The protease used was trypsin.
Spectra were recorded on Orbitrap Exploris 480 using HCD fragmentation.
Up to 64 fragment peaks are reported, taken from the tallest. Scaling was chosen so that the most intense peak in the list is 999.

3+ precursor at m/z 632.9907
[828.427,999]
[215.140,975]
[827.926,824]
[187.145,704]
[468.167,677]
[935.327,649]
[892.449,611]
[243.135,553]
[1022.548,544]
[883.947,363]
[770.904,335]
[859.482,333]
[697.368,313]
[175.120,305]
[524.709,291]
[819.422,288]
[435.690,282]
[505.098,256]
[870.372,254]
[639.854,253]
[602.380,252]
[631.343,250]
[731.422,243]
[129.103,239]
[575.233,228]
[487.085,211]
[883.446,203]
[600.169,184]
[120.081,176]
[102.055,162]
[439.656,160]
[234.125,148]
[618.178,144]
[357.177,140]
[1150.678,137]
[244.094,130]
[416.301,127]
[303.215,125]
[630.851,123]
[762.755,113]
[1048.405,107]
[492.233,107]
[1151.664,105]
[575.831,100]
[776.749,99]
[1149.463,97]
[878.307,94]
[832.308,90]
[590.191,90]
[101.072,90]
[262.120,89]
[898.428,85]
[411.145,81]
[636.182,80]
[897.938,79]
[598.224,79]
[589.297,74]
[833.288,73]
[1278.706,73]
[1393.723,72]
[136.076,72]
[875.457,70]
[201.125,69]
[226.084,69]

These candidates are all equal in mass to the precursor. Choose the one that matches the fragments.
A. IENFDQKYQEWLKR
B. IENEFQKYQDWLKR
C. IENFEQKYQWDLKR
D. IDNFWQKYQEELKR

Answer: A, IENFDQKYQEWLKR.

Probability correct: 90%
Fragment assignments: 101.072 [Imm-Q], 102.055 [Imm-E], 120.081 [Imm-F], 136.076 [Imm-Y], 175.120 [y1], 215.140 [a2], 226.084 [internal EN-H2O], 234.125 [internal NF-CO], 243.135 [b2], 244.094 [internal EN], 262.120 [internal NF], 303.215 [y2], 357.177 [b3], 416.301 [y3], 575.831 [y8²⁺], 602.380 [y4], 630.851 [y9-H2O²⁺], 631.343 [y9-NH3²⁺], 639.854 [y9²⁺], 697.368 [y10²⁺], 731.422 [y5], 770.904 [y11²⁺], 827.926 [y12²⁺], 828.427 [y12²⁺+i], 859.482 [y6], 883.446 [y13-H2O²⁺], 883.947 [y13-H2O²⁺+i], 892.449 [y13²⁺], 1022.548 [y7], 1278.706 [y9], 1393.723 [y10]